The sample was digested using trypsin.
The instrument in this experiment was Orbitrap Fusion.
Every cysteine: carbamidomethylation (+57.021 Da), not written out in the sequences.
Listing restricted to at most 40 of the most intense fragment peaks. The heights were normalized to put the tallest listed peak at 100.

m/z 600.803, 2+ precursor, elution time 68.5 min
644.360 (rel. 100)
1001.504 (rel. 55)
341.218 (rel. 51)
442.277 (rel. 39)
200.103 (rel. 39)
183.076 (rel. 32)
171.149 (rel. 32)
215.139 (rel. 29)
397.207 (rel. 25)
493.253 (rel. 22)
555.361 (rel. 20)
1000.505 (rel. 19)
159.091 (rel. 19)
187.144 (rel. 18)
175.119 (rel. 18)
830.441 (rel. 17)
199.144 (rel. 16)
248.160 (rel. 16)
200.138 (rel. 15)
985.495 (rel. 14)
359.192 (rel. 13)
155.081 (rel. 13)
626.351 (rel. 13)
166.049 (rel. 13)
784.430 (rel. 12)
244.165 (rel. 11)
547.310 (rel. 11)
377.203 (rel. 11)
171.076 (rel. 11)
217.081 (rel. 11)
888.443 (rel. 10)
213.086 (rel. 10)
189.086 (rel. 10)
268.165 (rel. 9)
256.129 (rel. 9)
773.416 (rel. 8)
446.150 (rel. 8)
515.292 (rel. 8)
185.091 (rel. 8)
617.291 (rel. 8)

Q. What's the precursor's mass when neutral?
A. 1199.591 Da, calculated as (m/z − 1.00728) × 2.

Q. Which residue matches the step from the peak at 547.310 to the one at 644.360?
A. The gap equals 97.050 and corresponds to proline (P), which has a residue mass of 97.053.

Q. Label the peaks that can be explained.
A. 248.16 y2 +TK | 377.20 y3 +E | 547.31 y5 +GI | 644.36 y6 +P | 830.44 y7 +W | 1001.50 y9 +GN | 200.10 b2 +AQ | 359.19 y3-H2O | 626.35 y6-H2O | 183.08 b2-NH3 | 155.08 PG internal | 268.17 PGI internal | 397.21 PGIE internal | 159.09 imm. W

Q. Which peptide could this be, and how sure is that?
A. AQGNWPGIETK
ID confidence: 0.99
Probable co-eluting peptide: VVTDNDIPLGR (2+, m/z 599.82): 175.12 y1 | 199.14 b2 | 442.28 y4 | 555.36 y5 | 784.43 y7 | 1000.51 y9